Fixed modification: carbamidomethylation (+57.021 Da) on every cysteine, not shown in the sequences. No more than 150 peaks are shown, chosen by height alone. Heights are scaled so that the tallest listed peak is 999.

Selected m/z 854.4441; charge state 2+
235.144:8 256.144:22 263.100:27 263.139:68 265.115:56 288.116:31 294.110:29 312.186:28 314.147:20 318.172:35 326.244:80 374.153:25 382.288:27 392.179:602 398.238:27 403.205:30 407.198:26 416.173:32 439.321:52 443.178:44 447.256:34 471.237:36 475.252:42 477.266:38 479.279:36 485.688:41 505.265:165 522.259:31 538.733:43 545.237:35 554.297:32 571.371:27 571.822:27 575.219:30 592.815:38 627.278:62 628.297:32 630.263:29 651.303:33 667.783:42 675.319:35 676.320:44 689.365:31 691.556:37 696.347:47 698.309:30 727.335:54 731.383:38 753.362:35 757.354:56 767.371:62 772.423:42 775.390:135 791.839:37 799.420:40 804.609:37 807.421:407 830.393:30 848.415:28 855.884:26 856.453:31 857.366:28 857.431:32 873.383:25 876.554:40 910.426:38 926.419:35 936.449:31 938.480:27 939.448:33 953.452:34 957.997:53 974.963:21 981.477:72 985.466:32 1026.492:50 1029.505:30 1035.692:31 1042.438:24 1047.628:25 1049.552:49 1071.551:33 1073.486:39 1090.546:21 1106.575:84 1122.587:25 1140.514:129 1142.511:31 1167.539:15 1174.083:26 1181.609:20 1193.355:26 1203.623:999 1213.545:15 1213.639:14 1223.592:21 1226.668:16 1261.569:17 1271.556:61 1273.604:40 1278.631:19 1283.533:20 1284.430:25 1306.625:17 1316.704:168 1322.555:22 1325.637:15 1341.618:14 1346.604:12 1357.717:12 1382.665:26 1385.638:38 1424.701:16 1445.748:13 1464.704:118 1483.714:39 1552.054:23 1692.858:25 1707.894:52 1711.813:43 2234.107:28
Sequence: VYEIPGLEPITYEGK, probability 0.99
Modified residues: none | Calculated mass: 1706.8767 Da | Bonds covered: 7 of 14 | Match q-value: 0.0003 | Order taken from the database: V1-Y2, P9-K15
Identified fragments:
235.144 → a2
263.139 → b2
265.115 → internal-TY
392.179 → b3
475.252 → internal-PITY
505.265 → b4
772.423 → b7
807.421 → y7
1049.552 → y9
1106.575 → y10
1203.623 → y11
1316.704 → y12
1357.717 → b12-H2O
1445.748 → y13

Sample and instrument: Material from Mus musculus was analysed. Recorded for this sample: material: sperm from caudal epididymis; time: 8 weeks old; multiplexed genotypes: Tmem232 knockout and wild type. Peptides were generated by digestion with trypsin. Data were collected on timsTOF Pro. These are deconvoluted peaks, so an ion of higher charge, the precursor included, can appear at its 1+ m/z.